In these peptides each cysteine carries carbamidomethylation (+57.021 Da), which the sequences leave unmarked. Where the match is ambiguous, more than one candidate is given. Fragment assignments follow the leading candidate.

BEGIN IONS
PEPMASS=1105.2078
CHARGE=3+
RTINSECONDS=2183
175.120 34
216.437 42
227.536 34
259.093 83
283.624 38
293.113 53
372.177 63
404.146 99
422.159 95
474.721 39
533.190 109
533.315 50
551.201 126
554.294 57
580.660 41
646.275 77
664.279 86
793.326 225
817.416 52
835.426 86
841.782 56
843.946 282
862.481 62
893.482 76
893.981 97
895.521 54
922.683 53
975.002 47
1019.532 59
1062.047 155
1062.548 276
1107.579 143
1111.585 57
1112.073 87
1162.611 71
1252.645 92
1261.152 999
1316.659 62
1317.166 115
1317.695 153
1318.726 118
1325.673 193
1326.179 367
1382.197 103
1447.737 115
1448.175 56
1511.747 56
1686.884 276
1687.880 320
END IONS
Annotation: y1 = 175.120 | y9 = 1107.579 | y9^2 = 554.294 | y11 = 1317.695 | y15 = 1686.884 | y15^2 = 843.946 | y16^2 = 893.482 | y17^2 = 975.002 | y19^2 = 1062.047 | y20^2 = 1111.585 | y23^2 = 1261.152 | y24^2 = 1325.673 | y25^2 = 1382.197 | b2 = 293.113 | b3 = 422.159 | b4 = 551.201 | b5 = 664.279 | b6 = 793.326 | y15-NH3^2 = 835.426 | y23-NH3^2 = 1252.645 | y24-H2O^2 = 1316.659 | y24-NH3^2 = 1317.166 | b3-H2O = 404.146 | b4-H2O = 533.190 | b5-H2O = 646.275 | internal-EE = 259.093 | internal-EEL = 372.177 | y16^2 isotope = 893.981 | y19^2 isotope = 1062.548 | y24^2 isotope = 1326.179 | y15 isotope = 1687.880
Best hit: EYEELEPTTVSSYVPSNAPIPDHEVIIER
Estimated confidence: 90%
Lower-ranked matches: none
PTMs: none; Monoisotopic mass: 3312.6038 Da; Intensity explained: 82%; Observed mass: 3312.602 Da; Stretches of unproven order: E1-Y2, P7-T9, P15-A18, P19-I20, P21-E28

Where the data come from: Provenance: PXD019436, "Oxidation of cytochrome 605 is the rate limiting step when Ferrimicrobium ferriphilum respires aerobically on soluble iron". The origin of the sample is Ferrimicrobium acidiphilum DSM 19497. Experimental condition: strain: DSM 19497; material: cells. Proteins were subjected to digestion with trypsin. Instrument: Orbitrap Fusion, HCD.